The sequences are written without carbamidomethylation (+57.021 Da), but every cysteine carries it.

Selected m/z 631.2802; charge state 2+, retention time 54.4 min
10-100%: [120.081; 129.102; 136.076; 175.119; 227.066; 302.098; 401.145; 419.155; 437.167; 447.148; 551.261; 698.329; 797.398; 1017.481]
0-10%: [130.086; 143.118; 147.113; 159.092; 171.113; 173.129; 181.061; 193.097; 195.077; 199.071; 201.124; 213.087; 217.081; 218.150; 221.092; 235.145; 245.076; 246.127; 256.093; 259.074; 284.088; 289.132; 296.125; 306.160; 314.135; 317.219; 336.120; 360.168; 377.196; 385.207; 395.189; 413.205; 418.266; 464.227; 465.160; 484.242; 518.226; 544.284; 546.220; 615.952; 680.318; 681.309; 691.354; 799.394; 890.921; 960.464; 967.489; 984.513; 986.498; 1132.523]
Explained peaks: 175.119 [y1] | 306.160 [y2] | 377.196 [y3] | 464.227 [y4] | 551.261 [y5] | 698.329 [y6] | 797.398 [y7] | 960.464 [y8] | 1017.481 [y9] | 245.076 [b2] | 302.098 [b3] | 465.160 [b4] | 289.132 [y2-NH3] | 360.168 [y3-NH3] | 680.318 [y6-H2O] | 681.309 [y6-NH3] | 227.066 [b2-H2O] | 284.088 [b3-H2O] | 447.148 [b4-H2O] | 546.220 [b5-H2O] | 217.081 [a2] | 437.167 [a4] | 193.097 [int(GY-CO)] | 221.092 [int(GY)] | 336.120 [int(DGY)] | 120.081 [immonium F] | 136.076 [immonium Y]
Leading candidate: EDGYVFSSAMR - 99%
Modifications: none
Formula: C54H80N14O19S
Intensity explained: 70%
Bond coverage: 9 of 10
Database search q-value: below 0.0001
From protein: Complement C3 (LOC127354389, A0A8C4HN87)
Protein's organism: Dicentrarchus labrax
Precursor neutral mass: 1260.546 Da

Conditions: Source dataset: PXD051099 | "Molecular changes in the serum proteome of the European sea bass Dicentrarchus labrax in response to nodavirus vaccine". The sample under study is from Dicentrarchus labrax. Experimental condition: material: blood serum. The proteins were cleaved with trypsin. Instrument of acquisition: Orbitrap Exploris 480.